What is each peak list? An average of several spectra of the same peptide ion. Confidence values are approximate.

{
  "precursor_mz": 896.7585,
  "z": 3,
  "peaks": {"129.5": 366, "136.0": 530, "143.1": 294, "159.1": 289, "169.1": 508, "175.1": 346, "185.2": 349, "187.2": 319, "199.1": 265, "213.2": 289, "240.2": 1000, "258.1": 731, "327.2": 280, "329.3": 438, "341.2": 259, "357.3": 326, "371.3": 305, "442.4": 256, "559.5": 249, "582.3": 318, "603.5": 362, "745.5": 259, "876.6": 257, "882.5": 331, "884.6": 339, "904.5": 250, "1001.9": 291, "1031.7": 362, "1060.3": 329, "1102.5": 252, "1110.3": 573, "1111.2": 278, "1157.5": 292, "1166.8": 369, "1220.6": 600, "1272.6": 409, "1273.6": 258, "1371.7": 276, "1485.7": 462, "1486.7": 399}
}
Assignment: VSAVLTN(+0.98)GAYLLNVDC(+57.02)DHYFNSSK (fairly confident)
Formula: C118H178N30O40S
Monoisotopic mass: 2687.2537 Da
Matched intensity: 59%
Cleavages seen: 12 of 23
Fragment assignments:
imm. Y: 136.0
a2: 159.1
b2-H2O: 169.1
b2: 187.2
b3-H2O: 240.2
b3: 258.1
a4: 329.3
b4: 357.3
a5: 442.4
y5: 582.3
y6: 745.5
y7: 882.5
y17^2: 1001.9
y19^2: 1110.3
y9: 1157.5
y20^2: 1166.8
y10: 1272.6
y10 iso1: 1273.6
y11: 1371.7
y12: 1485.7
y12 iso1: 1486.7

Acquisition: organism=Zea mays. The fragmentation method was HCD. Low-resolution MS/MS; allow 0.5 m/z on fragment masses.